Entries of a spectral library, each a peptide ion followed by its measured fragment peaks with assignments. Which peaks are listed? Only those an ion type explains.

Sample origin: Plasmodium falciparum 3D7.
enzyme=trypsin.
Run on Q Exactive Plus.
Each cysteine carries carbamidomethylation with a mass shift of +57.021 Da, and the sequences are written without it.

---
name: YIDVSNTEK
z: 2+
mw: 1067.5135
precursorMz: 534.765
mz_values: [102.055,129.103,130.087,136.076,147.113,187.108,201.124,202.083,215.103,216.099,229.118,249.160,258.145,276.155,277.155,285.120,303.130,359.195,377.204,392.182,474.222,491.248,560.268,561.253,578.279,659.337,677.348,774.364,792.375,905.460]
intensity_values: [15,70,26,999,45,41,16,24,26,18,14,838,31,35,99,21,29,16,71,83,15,50,17,20,178,12,147,56,840,120]
ion: ["imm. E","y1-H2O","y1-NH3","imm. Y","y1","internal VS","internal ID-CO","internal SN","internal DV","internal NT","internal ID","a2","y2-H2O","y2","b2","internal SNT-H2O","internal SNT","y3-H2O","y3","b3","y4-NH3","b4","b5-H2O","y5-NH3","b5","y6-H2O","y6","y7-H2O","y7","y8"]
Match probability: 0.99